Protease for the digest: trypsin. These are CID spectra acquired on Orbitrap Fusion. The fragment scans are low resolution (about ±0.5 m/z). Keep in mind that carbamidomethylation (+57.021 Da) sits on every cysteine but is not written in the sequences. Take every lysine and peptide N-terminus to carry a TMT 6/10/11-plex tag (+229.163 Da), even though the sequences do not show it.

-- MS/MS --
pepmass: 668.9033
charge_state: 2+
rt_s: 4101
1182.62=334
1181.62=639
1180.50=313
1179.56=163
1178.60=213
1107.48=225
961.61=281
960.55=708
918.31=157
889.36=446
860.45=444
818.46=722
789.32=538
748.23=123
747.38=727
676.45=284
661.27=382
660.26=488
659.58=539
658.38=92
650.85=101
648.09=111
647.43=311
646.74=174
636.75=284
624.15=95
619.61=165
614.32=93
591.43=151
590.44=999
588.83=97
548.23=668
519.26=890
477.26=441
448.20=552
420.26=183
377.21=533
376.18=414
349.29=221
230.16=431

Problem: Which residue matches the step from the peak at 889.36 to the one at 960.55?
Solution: The distance between the peaks is 71.19, which fits the residue mass of alanine (A), 71.04.

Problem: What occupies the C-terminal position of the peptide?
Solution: The residue is lysine (K).

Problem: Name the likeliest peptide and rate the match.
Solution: FAAAAQATK
Confidence: 99%

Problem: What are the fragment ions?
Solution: 376.18 = y1; 477.26 = y2; 548.23 = y3; 676.45 = y4; 747.38 = y5; 818.46 = y6; 889.36 = y7; 960.55 = y8; 377.21 = b1; 448.20 = b2; 519.26 = b3; 590.44 = b4; 789.32 = b6; 860.45 = b7; 658.38 = y4-H2O; 349.29 = a1; 420.26 = a2; 659.58 = precursor-H2O(2+); 591.43 = b4+i; 748.23 = y5+i; 961.61 = y8+i